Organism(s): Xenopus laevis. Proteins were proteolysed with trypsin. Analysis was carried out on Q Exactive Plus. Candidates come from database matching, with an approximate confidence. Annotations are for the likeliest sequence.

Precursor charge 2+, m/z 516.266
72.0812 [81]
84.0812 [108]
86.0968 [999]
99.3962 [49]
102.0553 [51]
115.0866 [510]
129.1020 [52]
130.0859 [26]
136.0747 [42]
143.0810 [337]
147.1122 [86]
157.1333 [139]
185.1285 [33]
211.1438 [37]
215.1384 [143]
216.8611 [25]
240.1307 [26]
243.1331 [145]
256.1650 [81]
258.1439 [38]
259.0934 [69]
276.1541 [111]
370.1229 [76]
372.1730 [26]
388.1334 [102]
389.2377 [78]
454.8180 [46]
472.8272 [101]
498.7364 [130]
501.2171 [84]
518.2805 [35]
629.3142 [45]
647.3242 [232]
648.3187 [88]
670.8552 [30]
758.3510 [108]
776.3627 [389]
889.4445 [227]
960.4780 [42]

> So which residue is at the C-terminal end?
K (lysine).

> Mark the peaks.
147.1122: y1 +K
276.1541: y2 +E
389.2377: y3 +I
518.2805: y4 +E
647.3242: y5 +E
776.3627: y6 +E
889.4445: y7 +L
960.4780: y8 +A
143.0810: b2 +AA
256.1650: b3 +L
129.1020: y1-H2O
130.0859: y1-NH3
258.1439: y2-H2O
629.3142: y5-H2O
758.3510: y6-H2O
115.0866: a2
157.1333: AL-CO internal
185.1285: AL internal
215.1384: LE-CO internal
243.1331: LE internal
259.0934: EE internal
370.1229: EEE-H2O internal
372.1730: LEE internal
388.1334: EEE internal
501.2171: LEEE internal
84.0812: imm K-NH3
86.0968: imm L/I
102.0553: imm E

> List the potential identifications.
  AALEEEIEK | near certain, 99%